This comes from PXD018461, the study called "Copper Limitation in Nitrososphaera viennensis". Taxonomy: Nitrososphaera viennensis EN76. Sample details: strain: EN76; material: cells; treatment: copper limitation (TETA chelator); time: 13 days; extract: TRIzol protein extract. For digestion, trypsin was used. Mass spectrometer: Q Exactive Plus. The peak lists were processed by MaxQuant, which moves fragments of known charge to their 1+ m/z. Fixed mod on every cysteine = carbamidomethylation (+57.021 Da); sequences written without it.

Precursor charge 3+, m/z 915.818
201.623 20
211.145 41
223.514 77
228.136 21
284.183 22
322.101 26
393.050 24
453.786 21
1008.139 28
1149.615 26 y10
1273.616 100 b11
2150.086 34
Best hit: GWWRPSPGSVYPLLESLVQEGFIK 0.60